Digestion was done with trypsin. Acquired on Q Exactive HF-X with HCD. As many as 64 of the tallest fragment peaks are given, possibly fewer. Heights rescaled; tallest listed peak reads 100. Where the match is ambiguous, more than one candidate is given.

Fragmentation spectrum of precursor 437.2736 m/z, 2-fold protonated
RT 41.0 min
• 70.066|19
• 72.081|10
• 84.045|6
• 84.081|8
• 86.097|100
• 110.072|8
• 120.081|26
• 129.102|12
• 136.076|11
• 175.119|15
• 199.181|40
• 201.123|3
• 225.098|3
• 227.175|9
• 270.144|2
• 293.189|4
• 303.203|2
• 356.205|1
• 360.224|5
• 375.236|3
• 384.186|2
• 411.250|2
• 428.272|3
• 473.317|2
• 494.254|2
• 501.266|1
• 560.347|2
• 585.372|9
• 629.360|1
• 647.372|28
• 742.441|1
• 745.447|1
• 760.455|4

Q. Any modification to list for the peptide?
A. No.

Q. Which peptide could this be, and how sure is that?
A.
1. LLSSLGGVK, confident, 99%

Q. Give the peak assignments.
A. y3 = 303.203; y4 = 360.224; y7 = 647.372; y8 = 760.455; b2 = 227.175; y1-H2O = 129.102; y7-H2O = 629.360; y8-H2O = 742.441; a2 = 199.181; p-H2O 2+ = 428.272; internal-LS = 201.123; immonium V = 72.081; immonium K-NH3 = 84.081; immonium L/I = 86.097

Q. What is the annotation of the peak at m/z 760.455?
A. Assignment for m/z 760.455: y8, i.e. the last 8 residues (LSSLGGVK), charge 1+.